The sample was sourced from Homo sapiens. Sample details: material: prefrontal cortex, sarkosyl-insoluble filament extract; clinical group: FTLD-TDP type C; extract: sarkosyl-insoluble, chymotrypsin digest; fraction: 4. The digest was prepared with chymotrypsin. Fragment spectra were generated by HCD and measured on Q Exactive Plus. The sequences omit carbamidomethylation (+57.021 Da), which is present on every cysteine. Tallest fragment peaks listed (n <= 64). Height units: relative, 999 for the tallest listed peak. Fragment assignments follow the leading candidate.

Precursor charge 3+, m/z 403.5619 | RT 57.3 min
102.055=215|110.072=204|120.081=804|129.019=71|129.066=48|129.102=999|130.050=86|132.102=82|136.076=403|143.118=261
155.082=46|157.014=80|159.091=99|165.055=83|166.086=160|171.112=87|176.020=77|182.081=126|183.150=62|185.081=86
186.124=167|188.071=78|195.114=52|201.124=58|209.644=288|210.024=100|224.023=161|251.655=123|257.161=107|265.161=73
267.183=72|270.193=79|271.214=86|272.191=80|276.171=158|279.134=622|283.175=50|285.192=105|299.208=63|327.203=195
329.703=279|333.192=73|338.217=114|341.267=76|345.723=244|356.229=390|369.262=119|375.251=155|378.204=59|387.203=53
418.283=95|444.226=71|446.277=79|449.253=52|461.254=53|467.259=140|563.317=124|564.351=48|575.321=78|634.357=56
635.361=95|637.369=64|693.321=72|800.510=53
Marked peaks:
| m/z | ion |
|---|---|
| 182.081 | y1 |
| 279.134 | y2 |
| 378.204 | y3 |
| 563.317 | y5 |
| 634.357 | y6 |
| 467.259 | y9^2+ |
| 276.171 | b2 |
| 333.192 | b3 |
| 446.277 | b4 |
| 575.321 | b5 |
| 418.283 | a4 |
| 257.161 | int. AGK |
| 285.192 | int. GKV |
| 299.208 | int. KGI |
| 356.229 | int. AGKV |
| 102.055 | immonium E |
| 120.081 | immonium F |
| 136.076 | immonium Y |
Suggested sequence: FKGIEAGKVPY
Est. probability: 0.99
Error: +3.1 ppm; Explained intensity: 39%; Backbone bonds with an ion: 8 of 10; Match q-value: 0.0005; Protein: Transmembrane protein 135 (TMEM135, Q86UB9); Precursor neutral mass: 1207.664 Da; Residues whose order the peaks leave open: F1-K2, G7-K8